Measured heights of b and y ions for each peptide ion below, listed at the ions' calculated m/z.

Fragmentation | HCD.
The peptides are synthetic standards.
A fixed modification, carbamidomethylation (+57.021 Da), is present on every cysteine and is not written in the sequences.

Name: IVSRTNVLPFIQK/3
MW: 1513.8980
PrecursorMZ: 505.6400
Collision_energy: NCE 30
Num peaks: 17
147.113 9 y1+
213.160 11 b2+
275.171 18 y2+
316.692 17 y5++
336.195 12 b6++
385.730 6 b7++
388.255 14 y3+
530.313 4 y9++
535.324 9 y4+
632.377 100 y5+
651.880 62 y11++
671.383 49 b6+
701.414 33 y12++
745.461 8 y6+
770.452 78 b7+
883.536 9 b8+
1127.657 5 b10+

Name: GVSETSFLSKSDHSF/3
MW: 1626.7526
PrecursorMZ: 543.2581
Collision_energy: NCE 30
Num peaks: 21
157.097 34 b2+
166.086 2 y1+
244.129 6 b3+
253.118 11 y2+
390.177 5 y3+
404.185 2 y7++
460.727 3 y8++
505.204 2 y4+
534.261 7 y9++
577.777 9 y10++
592.236 6 y5+
619.799 7 b12++
628.301 45 y11++
692.823 12 y12++
720.331 8 y6+
736.339 100 y13++
807.363 23 y7+
920.447 15 y8+
1067.516 9 y9+
1154.548 7 y10+
1255.595 4 y11+

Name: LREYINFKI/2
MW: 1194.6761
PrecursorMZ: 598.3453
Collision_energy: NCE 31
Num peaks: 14
132.102 3 y1+
260.197 24 y2+
270.192 3 b2+
395.216 6 b6++
399.235 4 b3+
407.265 5 y3+
468.751 3 b7++
521.308 3 y4+
541.803 32 y8++
562.298 23 b4+
675.382 39 b5+
789.425 100 b6+
936.494 72 b7+
1064.589 7 b8+

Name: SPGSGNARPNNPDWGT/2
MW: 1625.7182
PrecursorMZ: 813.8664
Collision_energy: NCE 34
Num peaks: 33
120.066 6 y1+
177.087 5 y2+
185.092 47 b2+
242.114 41 b3+
329.146 15 b4+
363.166 20 y3+
364.178 2 b8++
386.167 5 b5+
469.726 3 b10++
478.193 2 y4+
500.210 6 b6+
526.747 19 b11++
571.247 7 b7+
575.246 27 y5+
632.787 42 b13++
689.289 2 y6+
693.313 2 y13++
725.827 4 b14++
727.348 39 b8+
754.337 10 b15++
770.350 3 y15++
824.401 3 b9+
900.385 4 y8+
938.444 19 b10+
1052.487 67 b11+
1056.486 9 y9+
1127.523 8 y10+
1149.540 3 b12+
1241.566 7 y11+
1264.567 100 b13+
1298.587 16 y12+
1385.619 10 y13+
1442.641 21 y14+

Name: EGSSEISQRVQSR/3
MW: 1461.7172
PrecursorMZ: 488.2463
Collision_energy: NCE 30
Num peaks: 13
175.119 2 y1+
187.071 2 b2+
262.151 1 y2+
323.193 3 y5++
387.222 8 y6++
390.210 2 y3+
430.738 88 y7++
487.281 100 y8++
489.278 2 y4+
551.802 52 y9++
595.318 34 y10++
638.834 22 y11++
667.345 15 y12++

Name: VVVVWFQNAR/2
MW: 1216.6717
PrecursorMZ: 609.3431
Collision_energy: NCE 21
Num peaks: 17
175.119 5 y1+
199.144 54 b2+
246.156 2 y2+
298.213 62 b3+
360.199 9 y3+
397.281 38 b4+
411.206 11 y6++
460.741 11 y7++
488.258 15 y4+
510.275 34 y8++
559.809 2 y9++
583.360 15 b5+
635.326 45 y5+
730.429 6 b6+
821.405 100 y6+
920.474 51 y7+
1019.542 51 y8+